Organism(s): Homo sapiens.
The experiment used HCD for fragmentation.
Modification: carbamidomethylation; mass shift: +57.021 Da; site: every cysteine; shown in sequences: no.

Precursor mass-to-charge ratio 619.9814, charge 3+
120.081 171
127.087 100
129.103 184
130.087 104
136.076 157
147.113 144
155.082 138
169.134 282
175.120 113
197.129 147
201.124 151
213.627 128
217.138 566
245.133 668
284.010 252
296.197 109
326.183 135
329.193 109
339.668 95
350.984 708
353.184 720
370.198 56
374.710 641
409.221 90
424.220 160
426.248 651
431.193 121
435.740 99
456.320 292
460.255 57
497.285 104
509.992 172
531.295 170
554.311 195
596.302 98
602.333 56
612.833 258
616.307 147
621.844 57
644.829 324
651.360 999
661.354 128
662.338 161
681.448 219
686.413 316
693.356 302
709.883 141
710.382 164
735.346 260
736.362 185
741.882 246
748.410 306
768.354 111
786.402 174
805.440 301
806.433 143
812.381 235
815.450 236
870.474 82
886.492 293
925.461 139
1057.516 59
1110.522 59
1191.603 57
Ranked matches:
  LMMPPPPAAM(+15.99)GPPGAPPGR (prob. 99%)
PTMs: oxidation on M10
Chemical formula: C82H132N22O21S3
Protein match: Segment polarity protein dishevelled homolog DVL-3 (DVL3, Q92997)
Fragment matches: 127.087 (internal-GP-CO); 155.082 (internal-GP); 175.120 (y1); 213.627 (y4++); 217.138 (a2); 245.133 (b2); 326.183 (y7++); 329.193 (y3); 374.710 (y8++); 409.221 (y4-NH3); 426.248 (y4); 460.255 (internal-PPPPA); 497.285 (y5); 531.295 (internal-PPPPAA); 554.311 (y6); 596.302 (y13++); 612.833 (y14-CH4SO++); 644.829 (y14++); 651.360 (y7); 661.354 (y15-CH4SO++); 693.356 (y15++); 709.883 (y16-CH4SO++); 710.382 (y16-CH4SO++ 13C); 741.882 (y16++); 748.410 (y8); 805.440 (y9); 1110.522 (b11); 1191.603 (y13)